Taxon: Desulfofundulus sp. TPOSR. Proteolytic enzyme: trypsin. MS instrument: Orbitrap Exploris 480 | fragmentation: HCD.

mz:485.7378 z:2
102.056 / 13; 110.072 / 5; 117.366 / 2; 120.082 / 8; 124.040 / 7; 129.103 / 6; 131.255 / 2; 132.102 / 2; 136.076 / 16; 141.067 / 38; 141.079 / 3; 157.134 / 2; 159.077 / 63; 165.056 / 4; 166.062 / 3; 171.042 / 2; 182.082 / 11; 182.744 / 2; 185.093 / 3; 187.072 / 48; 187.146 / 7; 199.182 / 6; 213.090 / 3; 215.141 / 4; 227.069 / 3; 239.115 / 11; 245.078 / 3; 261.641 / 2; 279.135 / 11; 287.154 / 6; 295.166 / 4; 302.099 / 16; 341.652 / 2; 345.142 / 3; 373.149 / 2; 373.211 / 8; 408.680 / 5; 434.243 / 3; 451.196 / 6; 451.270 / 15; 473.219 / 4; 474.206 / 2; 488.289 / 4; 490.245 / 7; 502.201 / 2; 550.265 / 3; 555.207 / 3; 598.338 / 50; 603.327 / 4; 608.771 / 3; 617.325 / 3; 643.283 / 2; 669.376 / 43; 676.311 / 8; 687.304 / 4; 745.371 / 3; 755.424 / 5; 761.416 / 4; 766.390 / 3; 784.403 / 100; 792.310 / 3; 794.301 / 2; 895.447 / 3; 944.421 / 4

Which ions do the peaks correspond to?
y1 +Y at 182.082 | y2 +L at 295.166 | y3 +R at 451.270 | y4 +F at 598.338 | y5 +A at 669.376 | y6 +D at 784.403 | b2 +GE at 187.072 | b3 +D at 302.099 | b6 +AFR at 676.311 | y3-NH3 at 434.243 | y6-H2O at 766.390 | b5-H2O at 502.201 | a2 at 159.077 | internal ED-H2O at 227.069 | internal ED at 245.078 | internal DAFR at 490.245 | imm. E at 102.056 | imm. F at 120.082 | imm. Y at 136.076

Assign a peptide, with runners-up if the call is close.
GEDAFRLY
Assignment confidence: 99%

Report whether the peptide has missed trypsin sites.
The peptide has 1, after R6.

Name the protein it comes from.
Alanine--tRNA ligase (alaS, A0A1M6ID53, Desulfofundulus thermosubterraneus), residues 384 to 391.